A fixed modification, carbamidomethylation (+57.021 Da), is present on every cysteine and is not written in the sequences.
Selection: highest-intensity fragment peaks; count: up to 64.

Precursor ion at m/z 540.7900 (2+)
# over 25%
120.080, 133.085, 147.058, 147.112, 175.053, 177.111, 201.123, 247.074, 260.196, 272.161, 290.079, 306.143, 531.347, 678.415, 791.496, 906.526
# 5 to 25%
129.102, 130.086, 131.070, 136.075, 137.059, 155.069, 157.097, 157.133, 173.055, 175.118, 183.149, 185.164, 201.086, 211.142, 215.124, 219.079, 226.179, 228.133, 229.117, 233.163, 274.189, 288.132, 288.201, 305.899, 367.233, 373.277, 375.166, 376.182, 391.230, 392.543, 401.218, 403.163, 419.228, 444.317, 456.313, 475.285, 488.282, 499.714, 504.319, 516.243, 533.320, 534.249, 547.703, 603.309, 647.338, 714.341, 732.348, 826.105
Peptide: (+43.01)-MDLFSALIK
Reliability: firm, 99%
Modified residues: carbamylation on the N-terminus | Elemental formula: C49H81N11O14S | Precursor mass error: -2.8 ppm | Explained intensity: 64% | Precursor neutral mass: 1079.565 Da | Order not fixed by the main ion series: none
What each peak is: immonium F (120.080) | y1-H2O+ (129.102) | y1-NH3+ (130.086) | a1+ (147.058) | y1+ (147.112) | b1+ (175.053) | DL-CO internal (201.123) | DL internal (229.117) | y2+ (260.196) | SAL internal (272.161) | FSA-H2O internal (288.132) | b2+ (290.079) | FSA internal (306.143) | y3+ (373.277) | a3+ (375.166) | DLF internal (376.182) | b3+ (403.163) | LFSA internal (419.228) | y4+ (444.317) | y5+ (531.347) | y6+ (678.415) | y7+ (791.496) | y8+ (906.526)

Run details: The sample is from Homo sapiens. Experimental condition: run type: fraction series; strain: HEK293; material: cells; dose: 1 mg peptide; fraction: 01. The protease here was trypsin. Fragmentation = HCD.